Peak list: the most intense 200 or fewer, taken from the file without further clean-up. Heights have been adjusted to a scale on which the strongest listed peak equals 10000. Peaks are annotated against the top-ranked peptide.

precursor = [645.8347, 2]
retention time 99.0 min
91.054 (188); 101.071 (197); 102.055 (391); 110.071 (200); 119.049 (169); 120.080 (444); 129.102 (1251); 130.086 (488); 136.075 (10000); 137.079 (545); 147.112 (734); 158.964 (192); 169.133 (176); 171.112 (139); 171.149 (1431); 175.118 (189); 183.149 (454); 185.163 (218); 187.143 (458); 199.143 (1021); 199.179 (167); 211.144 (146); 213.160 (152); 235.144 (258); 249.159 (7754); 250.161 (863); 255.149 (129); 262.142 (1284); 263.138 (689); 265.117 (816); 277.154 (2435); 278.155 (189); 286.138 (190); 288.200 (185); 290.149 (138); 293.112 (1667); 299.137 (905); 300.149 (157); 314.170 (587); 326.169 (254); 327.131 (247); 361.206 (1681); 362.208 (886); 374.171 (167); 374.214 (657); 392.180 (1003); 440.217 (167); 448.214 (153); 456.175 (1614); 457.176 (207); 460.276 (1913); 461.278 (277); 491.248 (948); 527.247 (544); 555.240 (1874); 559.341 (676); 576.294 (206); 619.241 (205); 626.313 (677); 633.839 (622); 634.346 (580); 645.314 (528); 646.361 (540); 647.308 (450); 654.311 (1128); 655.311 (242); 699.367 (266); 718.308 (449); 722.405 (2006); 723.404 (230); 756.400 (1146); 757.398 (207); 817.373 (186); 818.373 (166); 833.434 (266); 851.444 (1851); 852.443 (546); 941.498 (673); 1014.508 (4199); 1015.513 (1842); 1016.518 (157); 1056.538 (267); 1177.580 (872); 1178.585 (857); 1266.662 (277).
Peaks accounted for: y1 = 147.112, y2 = 262.142, y3 = 361.206, y4 = 460.276, y5 = 559.341, y6 = 722.405, y7 = 851.444, y8 = 1014.508, y9 = 1177.580, b2 = 277.154, b3 = 440.217, y1-H2O = 129.102, y1-NH3 = 130.086, y7-H2O = 833.434, a2 = 249.159, internal VV-CO = 171.149, internal VV = 199.143, internal YV-CO = 235.144, internal YV = 263.138, internal YE-CO = 265.117, internal YE = 293.112, internal YY-CO = 299.137, internal VVD = 314.170, internal YY = 327.131, internal YVV = 362.208, internal EYV-H2O = 374.171, internal EYV = 392.180, internal YYE = 456.175, internal YVVV = 461.278, internal EYVV = 491.248, internal YEYV = 555.240, internal YYEY = 619.241, immonium E = 102.055, immonium Y = 136.075, immonium Y 13C = 137.079, a2 13C = 250.161, b2 13C = 278.155, internal YYE 13C = 457.176, y6 13C = 723.404, y7 13C = 852.443, y8 13C = 1015.513, y8 13C2 = 1016.518, y9 13C = 1178.585
Best hit: IYYEYVVVDK
Assignment confidence: 99%
Modified residues: none
Formula: C63H91N11O18
Precursor mass error: +0.4 ppm
Source protein: Uracil permease (FUR4, P05316)
Organism: Saccharomyces cerevisiae
Observed mass: 1289.655 Da
Stretches of unproven order: none

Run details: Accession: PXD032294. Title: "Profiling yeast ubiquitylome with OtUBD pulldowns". The sample under study is from Saccharomyces cerevisiae. Recorded for this sample: material: whole cell lysate, affinity pulldown eluate; medium: YPD; time: mid-exponential phase. Digestion protease: trypsin. MS used: Q Exactive.